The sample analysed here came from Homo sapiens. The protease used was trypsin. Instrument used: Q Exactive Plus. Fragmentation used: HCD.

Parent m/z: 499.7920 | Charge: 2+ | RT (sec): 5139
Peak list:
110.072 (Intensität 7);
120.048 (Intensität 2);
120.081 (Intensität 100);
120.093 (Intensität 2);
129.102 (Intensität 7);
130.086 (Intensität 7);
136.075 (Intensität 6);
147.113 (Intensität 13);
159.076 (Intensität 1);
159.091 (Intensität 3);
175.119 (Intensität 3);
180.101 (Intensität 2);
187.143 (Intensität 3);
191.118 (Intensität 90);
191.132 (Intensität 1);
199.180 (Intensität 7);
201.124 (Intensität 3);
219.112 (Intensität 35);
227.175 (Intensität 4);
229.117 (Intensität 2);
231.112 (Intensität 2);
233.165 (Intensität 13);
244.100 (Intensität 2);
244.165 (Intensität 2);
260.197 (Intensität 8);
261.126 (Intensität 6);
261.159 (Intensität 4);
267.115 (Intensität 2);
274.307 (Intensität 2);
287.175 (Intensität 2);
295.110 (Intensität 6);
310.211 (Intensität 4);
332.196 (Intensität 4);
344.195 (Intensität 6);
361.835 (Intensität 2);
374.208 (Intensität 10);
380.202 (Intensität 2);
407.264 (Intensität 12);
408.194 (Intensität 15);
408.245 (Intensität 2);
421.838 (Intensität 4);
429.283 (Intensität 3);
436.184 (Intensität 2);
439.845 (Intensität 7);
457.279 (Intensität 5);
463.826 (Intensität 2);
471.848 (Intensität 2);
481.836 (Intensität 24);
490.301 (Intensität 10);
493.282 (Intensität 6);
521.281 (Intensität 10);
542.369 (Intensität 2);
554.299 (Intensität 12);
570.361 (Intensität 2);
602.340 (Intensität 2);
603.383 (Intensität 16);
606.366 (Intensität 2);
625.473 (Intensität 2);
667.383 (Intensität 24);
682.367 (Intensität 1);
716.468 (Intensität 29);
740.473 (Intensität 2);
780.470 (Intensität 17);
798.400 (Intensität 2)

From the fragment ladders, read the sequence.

From precursor m/z 499.7920 and charge 2+, the neutral mass comes to 997.569 Da.

The y series is read from the C-terminus and starts from water plus a proton (19.018):
y1 147.113: +128.095 = K
y2 260.197: +113.084 = L/I
y3 407.264: +147.067 = F
y4 554.299: +147.035 = M(+15.99)
y5 667.383: +113.084 = L/I
y6 780.470: +113.087 = L/I
Taking the last y ion from MH+ leaves 218.11 = possibly A + F

The b-ion series, read from the N-terminus, with a start of 1.007 (one proton):
b2 219.112: +218.105 = possibly A + F
b3 332.196: +113.084 = L/I

Result: {218.105}LLM(ox)FLK, incomplete where a mass is shown. Any L could be I.

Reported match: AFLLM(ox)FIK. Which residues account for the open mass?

Gap 218.105 -> AF (218.106)
Calculated mass 997.567 Da; observed 997.569 Da.

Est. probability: 0.99
What each peak is:
120.081	immonium F
129.102	y1-H2O
130.086	y1-NH3
147.113	y1
191.118	a2
199.180	int LL-CO
219.112	b2
227.175	int LL
233.165	int FL-CO
260.197	y2
261.126	int LM(ox)
261.159	int FL
267.115	int M(ox)F-CO
295.110	int M(ox)F
332.196	b3
374.208	int LLM(ox)
407.264	y3
408.194	int LM(ox)F
490.301	y4-CH4SO
521.281	int FLLM(ox)
554.299	y4
603.383	y5-CH4SO
667.383	y5
716.468	y6-CH4SO
780.470	y6